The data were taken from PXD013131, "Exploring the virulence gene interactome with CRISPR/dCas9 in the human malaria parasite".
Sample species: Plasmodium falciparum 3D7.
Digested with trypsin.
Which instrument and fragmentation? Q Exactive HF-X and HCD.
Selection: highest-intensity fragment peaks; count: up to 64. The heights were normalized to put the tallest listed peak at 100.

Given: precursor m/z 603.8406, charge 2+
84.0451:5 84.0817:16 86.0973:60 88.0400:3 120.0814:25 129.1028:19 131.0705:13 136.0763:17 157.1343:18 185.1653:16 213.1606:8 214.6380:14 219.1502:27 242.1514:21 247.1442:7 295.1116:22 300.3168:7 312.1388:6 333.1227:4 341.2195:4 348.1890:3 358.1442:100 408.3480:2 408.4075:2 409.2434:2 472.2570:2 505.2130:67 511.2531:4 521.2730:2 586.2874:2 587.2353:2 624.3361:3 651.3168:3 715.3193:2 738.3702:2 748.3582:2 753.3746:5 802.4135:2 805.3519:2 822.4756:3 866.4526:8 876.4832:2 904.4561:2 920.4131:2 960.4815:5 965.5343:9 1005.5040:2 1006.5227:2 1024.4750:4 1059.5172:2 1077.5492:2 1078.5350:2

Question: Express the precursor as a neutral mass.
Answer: Computed: 1205.667 Da. Method: (m/z − 1.00728) × 2.

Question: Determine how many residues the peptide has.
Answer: Its length is 10 residues.

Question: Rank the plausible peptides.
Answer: LQVLEIYNSK
Confidence in the match: secure

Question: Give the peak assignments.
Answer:
86.10  imm L/I
242.15  b_2
129.10  y_1-H2O
136.08  imm Y
84.08  imm K-NH3
965.53  y_8
84.05  imm E-H2O
753.37  y_6
511.25  y_4
341.22  b_3
624.34  y_5
348.19  y_3

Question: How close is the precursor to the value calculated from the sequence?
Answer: Theoretical m/z 603.8401; mass error +0.9 ppm.